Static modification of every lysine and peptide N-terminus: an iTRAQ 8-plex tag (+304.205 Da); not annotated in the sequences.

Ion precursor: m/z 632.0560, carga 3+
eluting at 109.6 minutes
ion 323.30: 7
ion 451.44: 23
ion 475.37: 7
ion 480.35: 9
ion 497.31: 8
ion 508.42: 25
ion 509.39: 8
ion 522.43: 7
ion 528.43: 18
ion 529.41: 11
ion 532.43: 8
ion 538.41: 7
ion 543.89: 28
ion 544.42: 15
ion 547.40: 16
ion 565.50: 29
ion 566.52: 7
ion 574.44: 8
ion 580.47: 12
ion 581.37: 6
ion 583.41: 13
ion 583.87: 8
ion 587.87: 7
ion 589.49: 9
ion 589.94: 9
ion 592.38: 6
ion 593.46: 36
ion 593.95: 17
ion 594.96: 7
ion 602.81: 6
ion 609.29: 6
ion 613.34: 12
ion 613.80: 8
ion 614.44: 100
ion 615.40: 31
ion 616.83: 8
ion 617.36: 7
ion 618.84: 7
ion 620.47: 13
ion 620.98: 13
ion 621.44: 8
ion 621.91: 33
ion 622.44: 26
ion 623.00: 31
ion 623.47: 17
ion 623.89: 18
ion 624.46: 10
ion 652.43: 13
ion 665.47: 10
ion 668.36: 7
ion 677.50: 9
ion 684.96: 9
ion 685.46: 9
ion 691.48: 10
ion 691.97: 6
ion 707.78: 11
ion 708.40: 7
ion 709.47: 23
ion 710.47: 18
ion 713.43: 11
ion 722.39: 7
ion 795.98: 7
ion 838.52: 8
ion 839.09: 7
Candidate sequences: {"VLQATVVAVGSGGK": 0.90}
Modified residues: only the fixed ones | Calculated monoisotopic mass: 1893.1509 Da | Bond coverage: 7 of 13 | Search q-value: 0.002 | Protein match: 10 kDa heat shock protein, mitochondrial (Hspe1, P26772) | Observed mass: 1893.146 Da
Matched peaks: {"y1": 451.44, "y2": 508.42, "y3": 565.50, "y4": 652.43, "y5": 709.47, "y10++": 589.94, "b8++": 543.89, "b9++": 593.46, "b10++": 621.91, "b11++": 665.47, "y3-H2O": 547.40, "y5-H2O": 691.48, "y2 13C": 509.39, "y3 13C": 566.52}

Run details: In terms of species, the sample is from Rattus norvegicus. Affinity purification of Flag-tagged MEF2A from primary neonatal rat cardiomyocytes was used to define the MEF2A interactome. Sample conditions: strain: Sprague Dawley; material: primary neonatal cardiomyocytes; treatment: anti-Flag immunoprecipitation; medium: DMEM/F12 with 10% fetal bovine serum; mixed conditions: 3 Flag-MEF2A transfected and 3 non-transfected control IPs. Digestion: trypsin. Spectra were recorded on Orbitrap Fusion using CID fragmentation. Fragment masses are of low resolution, good to about 0.5 m/z.